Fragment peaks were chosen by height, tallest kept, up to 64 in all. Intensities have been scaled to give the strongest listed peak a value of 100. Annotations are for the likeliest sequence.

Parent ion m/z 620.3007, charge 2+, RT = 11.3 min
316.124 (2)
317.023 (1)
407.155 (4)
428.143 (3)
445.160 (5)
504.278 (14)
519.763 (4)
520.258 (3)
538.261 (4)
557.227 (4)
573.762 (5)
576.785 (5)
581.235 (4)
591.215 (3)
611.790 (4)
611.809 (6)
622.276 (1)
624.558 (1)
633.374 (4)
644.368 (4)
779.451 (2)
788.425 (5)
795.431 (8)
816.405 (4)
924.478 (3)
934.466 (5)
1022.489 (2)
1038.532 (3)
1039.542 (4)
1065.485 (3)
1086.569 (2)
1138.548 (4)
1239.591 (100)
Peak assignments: 504.278 (y4), 795.431 (y6), 924.478 (y7), 1038.532 (y8), 519.763 (y8²⁺), 576.785 (y9²⁺), 316.124 (b3), 1065.485 (b9), 428.143 (b4-NH3), 611.790 (prec-NH3²⁺), 1239.591 (prec), 407.155 (int NEY), 1039.542 (y8 13C)
Proposed peptide: SNNEYKISER
Probability correct: 0.99
Competing matches: none in contention
Mods: none; Mass error: -1.8 ppm; Intensity explained: 69%; Bond coverage: 6 of 9; Protein's organism: Flavobacterium johnsoniae; Measured neutral mass: 1238.587 Da; Order not fixed by the main ion series: Y5-K6, I7-E9

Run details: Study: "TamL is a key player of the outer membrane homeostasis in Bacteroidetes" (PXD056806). Sample: Flavobacterium johnsoniae. The sample: medium: CYE medium. Proteolytic enzyme: trypsin. Mass spectrometer used: timsTOF Pro.